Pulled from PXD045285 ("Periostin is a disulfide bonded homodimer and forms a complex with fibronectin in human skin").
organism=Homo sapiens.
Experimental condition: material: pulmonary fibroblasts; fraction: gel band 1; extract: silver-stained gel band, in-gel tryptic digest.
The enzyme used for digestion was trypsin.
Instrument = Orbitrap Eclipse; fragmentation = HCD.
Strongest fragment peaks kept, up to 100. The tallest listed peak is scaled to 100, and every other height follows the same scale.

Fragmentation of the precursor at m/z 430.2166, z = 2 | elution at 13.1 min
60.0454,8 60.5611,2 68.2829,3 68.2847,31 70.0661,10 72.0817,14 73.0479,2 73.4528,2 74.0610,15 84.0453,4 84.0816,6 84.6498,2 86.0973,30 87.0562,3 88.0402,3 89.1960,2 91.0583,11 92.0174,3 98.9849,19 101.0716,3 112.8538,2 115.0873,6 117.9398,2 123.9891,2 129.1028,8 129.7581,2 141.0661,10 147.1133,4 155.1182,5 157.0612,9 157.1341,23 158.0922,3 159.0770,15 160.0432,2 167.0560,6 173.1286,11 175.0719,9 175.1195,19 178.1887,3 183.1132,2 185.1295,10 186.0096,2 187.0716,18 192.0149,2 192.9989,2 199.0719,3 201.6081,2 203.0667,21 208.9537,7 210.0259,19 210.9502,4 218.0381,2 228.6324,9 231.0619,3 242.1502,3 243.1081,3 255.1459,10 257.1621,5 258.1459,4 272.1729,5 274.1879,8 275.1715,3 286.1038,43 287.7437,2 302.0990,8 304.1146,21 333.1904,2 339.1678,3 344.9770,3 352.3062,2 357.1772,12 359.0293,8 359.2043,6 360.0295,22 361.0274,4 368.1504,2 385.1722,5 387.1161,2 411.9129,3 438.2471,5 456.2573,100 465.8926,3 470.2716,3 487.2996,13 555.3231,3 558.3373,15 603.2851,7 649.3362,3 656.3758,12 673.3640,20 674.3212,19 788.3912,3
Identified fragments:
- 72.08: immonium V
- 87.06: immonium N
- 88.04: immonium D
- 158.09: y1-NH3
- 159.08: a2
- 175.12: y1
- 187.07: b2
- 257.16: y2-NH3
- 274.19: y2
- 302.10: b3
- 470.27: y4-NH3
- 487.30: y4
- 558.34: y5
- 673.36: y6
- 788.39: y7
Putative peptide: ADDANVVR - secure
Modifications: none | Monoisotopic mass: 858.4195 Da | Precursor error: -1.0 ppm | Backbone bonds with an ion: 6 of 7 | From protein: Collagen alpha-1(I) chain (COL1A1, P02452) | Location: 1218-1225 | Taxon: Homo sapiens | Neutral mass: 858.419 Da | Order not shown by the fragments: N5-V6
Another precursor seems to contribute: SDTVPSPR/2 at m/z 429.72, with b2 203.07, y2 272.17, b3 304.11, y3 359.20, y4 456.26, y5 555.32, y6 656.38